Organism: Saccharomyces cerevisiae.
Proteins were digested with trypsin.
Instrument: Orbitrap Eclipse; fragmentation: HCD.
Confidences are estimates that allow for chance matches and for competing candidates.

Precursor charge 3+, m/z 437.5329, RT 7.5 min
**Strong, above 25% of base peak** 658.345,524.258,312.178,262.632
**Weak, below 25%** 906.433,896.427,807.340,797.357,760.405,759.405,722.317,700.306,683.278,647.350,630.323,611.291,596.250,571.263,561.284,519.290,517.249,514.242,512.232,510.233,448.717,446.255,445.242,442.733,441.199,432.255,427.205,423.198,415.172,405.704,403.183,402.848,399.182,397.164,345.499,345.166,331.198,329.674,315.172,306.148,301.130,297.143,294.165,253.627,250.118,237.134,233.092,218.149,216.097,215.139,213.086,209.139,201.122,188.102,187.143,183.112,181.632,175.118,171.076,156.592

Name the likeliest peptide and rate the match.
1. NYHVGESPDHR | high

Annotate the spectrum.
156.592: y2++ | 175.118: y1 | 209.139: internal HV-CO | 213.086: internal PD | 237.134: internal HV | 250.118: a2 | 253.627: y4-H2O++ | 262.632: y4++ | 294.165: y2-H2O | 297.143: y5-H2O++ | 301.130: internal YH | 306.148: y5++ | 312.178: y2 | 345.166: y9+++ | 345.499: y9+++ iso1 | 397.164: b3-H2O | 399.182: y7++ | 415.172: b3 | 423.198: internal HVGE | 427.205: y3 | 448.717: y8++ | 514.242: b4 | 517.249: y9++ | 524.258: y4 | 571.263: b5 | 611.291: y5 | 683.278: b6-NH3 | 700.306: b6 | 722.317: y6-H2O | 797.357: y7 | 896.427: y8